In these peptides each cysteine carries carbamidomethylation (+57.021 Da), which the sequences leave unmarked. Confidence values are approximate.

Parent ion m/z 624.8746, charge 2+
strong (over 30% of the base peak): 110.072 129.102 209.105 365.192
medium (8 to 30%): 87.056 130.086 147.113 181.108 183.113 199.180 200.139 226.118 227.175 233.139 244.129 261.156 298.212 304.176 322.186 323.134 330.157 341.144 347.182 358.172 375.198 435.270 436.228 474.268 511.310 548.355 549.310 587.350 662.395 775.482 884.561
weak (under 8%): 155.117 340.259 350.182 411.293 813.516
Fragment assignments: 147.113 = y1 +K, 261.156 = y2 +N, 375.198 = y3 +N, 474.268 = y4 +V, 587.350 = y5 +L, 813.516 = y7 +LI, 884.561 = y8 +A, 511.310 = y9(2+) +H, 365.192 = b3 +NLH, 436.228 = b4 +A, 549.310 = b5 +L, 662.395 = b6 +I, 775.482 = b7 +L, 129.102 = y1-H2O, 130.086 = y1-NH3, 244.129 = y2-NH3, 358.172 = y3-NH3, 347.182 = b3-H2O, 87.056 = a1, 200.139 = a2, 181.108 = internal HA-CO, 199.180 = internal LI-CO, 209.105 = internal HA, 227.175 = internal LI, 298.212 = internal ALI, 322.186 = internal LHA, 340.259 = internal LIL, 411.293 = internal ALIL, 435.270 = internal LHAL, 110.072 = Imm-H
Proposed sequence: NLHALILVNNK
Match probability: 99%
Alternative assignments: none
Mods: none
Elemental formula: C56H97N17O15
Theoretical neutral mass: 1247.7350 Da
Bonds covered: 9 of 10
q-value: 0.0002
Neutral mass: 1247.735 Da
Order not shown by the fragments: N1-L2

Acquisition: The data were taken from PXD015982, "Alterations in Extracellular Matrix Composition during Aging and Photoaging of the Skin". The specimen is from Homo sapiens. Sample conditions: material: skin, forearm (sun-exposed). Digestion protease: trypsin. The instrument was LTQ Orbitrap Velos.